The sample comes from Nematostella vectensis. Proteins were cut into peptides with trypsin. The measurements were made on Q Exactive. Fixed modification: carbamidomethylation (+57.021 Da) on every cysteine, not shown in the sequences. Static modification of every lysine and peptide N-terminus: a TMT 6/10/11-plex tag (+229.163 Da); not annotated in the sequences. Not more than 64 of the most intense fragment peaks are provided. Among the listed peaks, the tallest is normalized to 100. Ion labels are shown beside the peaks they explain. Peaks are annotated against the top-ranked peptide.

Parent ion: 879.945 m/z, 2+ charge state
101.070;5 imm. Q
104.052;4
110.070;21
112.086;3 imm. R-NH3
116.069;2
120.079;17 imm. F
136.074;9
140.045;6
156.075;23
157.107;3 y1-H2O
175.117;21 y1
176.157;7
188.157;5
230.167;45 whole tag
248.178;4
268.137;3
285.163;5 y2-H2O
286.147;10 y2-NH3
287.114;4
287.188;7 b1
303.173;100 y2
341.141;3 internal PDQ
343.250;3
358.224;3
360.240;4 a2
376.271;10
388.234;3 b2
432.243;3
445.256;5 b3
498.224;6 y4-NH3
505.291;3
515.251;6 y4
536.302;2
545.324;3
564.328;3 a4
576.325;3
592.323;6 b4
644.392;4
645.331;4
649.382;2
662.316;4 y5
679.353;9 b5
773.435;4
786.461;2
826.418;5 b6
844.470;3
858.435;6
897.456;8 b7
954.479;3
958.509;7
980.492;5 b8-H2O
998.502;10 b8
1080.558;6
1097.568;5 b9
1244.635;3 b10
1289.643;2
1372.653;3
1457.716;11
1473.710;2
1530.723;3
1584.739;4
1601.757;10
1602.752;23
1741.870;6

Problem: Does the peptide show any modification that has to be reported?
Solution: None to report.

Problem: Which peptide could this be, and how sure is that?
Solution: GTGFSFATVFPDQR
Confidence in the match: 99%
Close rivals: none close

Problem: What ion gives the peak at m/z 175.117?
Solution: The m/z 175.117 peak is y1, meaning the last residue (R), charge 1+.